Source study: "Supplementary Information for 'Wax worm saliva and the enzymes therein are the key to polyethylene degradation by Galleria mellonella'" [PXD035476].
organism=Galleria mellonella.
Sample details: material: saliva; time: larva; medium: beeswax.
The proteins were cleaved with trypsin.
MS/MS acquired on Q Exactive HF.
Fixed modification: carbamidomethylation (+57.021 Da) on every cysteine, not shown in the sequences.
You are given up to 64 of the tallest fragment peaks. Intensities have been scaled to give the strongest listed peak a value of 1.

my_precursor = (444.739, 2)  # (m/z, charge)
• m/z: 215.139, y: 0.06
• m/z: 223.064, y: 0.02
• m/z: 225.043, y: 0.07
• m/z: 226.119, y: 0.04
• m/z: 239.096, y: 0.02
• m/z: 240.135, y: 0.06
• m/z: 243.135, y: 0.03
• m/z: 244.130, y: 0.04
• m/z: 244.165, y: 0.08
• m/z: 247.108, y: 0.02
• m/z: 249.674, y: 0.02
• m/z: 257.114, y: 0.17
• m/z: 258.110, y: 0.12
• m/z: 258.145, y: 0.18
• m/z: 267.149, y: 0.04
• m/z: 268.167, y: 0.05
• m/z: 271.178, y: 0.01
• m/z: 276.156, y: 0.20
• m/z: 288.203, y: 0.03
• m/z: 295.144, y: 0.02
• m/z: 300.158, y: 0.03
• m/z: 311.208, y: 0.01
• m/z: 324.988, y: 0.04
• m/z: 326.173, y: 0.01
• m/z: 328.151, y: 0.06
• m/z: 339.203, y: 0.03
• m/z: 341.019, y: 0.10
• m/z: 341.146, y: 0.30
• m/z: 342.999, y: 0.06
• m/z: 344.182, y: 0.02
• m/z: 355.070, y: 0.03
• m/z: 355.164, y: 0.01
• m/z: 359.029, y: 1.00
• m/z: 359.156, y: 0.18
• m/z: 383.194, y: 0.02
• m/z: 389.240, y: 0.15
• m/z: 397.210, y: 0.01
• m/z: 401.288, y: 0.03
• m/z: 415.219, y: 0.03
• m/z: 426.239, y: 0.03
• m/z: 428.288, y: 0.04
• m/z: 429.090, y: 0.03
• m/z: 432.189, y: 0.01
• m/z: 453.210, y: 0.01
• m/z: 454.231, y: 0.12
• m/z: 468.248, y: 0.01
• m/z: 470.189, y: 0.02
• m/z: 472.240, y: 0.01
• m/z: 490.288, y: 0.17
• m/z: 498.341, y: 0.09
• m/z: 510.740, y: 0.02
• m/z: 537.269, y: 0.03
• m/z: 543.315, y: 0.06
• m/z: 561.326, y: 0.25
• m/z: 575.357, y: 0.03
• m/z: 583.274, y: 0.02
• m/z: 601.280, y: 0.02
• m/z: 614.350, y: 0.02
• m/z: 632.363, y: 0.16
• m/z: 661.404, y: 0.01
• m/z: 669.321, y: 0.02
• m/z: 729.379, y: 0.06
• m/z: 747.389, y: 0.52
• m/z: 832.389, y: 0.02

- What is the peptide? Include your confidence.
  1. (+42.01)-VDAATIEK: 0.99

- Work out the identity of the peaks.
  int AAT-H2O = 226.119; int AAT = 244.130; b2 = 257.114; int DAA = 258.110; y2-H2O = 258.145; y2 = 276.156; a3 = 300.158; int TIE-H2O = 326.173; b3 = 328.151; int TIE = 344.182; int DAAT = 359.156; y3 = 389.240; int ATIE = 415.219; y4 = 490.288; y5-H2O = 543.315; y5 = 561.326; y6-H2O = 614.350; y6 = 632.363; y7-H2O = 729.379; y7 = 747.389